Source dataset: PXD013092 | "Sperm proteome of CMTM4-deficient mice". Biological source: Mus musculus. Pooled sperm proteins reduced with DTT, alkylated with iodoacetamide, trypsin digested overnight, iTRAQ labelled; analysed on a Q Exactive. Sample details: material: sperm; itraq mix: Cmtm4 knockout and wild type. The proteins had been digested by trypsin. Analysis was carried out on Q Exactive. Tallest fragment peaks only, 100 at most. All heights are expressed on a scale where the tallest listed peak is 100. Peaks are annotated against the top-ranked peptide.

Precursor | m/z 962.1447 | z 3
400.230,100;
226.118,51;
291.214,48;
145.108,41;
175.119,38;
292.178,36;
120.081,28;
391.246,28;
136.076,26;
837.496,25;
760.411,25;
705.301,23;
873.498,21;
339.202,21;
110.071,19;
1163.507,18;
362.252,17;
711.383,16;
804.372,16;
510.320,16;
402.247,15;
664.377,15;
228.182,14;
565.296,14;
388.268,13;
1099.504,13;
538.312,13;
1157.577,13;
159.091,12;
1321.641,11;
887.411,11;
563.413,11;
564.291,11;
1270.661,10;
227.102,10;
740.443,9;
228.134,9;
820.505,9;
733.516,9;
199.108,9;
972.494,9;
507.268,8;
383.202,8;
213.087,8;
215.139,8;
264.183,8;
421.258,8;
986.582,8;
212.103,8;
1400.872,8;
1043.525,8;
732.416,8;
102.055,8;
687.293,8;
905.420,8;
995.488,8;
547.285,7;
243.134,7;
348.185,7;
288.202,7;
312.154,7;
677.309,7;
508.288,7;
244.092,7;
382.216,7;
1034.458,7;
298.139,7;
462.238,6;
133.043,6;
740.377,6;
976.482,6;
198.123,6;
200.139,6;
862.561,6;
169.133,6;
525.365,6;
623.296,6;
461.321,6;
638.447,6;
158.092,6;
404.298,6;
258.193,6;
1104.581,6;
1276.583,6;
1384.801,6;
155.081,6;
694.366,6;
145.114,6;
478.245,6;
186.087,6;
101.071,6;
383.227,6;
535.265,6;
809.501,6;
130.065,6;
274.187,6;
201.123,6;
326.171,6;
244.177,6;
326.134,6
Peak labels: 101.071 Q immonium, 102.055 E immonium, 120.081 F immonium, 136.076 Y immonium, 145.108 intact tag, 158.092 y1-NH3+, 175.119 y1+, 312.154 PVD internal, 339.202 LPQ internal, 383.202 y3-NH3+, 400.230 y3+, 478.245 b3-CH4SO+, 677.309 a4+, 687.293 b4-H2O+, 705.301 b4+, 711.383 y6+, 740.377 b5-CH4SO+, 804.372 b5+, 887.411 b6-H2O+, 905.420 b6+, 972.494 y8+, 1034.458 b7+, 1043.525 y9+, 1099.504 b8-CH4SO+, 1157.577 y10+, 1163.507 b8+, 1270.661 y11+, 1276.583 b9+
Peptide call: [iTRAQ4plex]-M[Oxidation]YSYVTEELPQLINANFPVDPQR [0.99]
Molecular formula: C127[13C]3H198N31[15N]O40S
Precursor error: -3.9 ppm
Share of listed intensity explained: 38%
Backbone bonds with an ion: 13 of 22
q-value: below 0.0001
Taxon: Mus musculus
Neutral mass: 2883.412 Da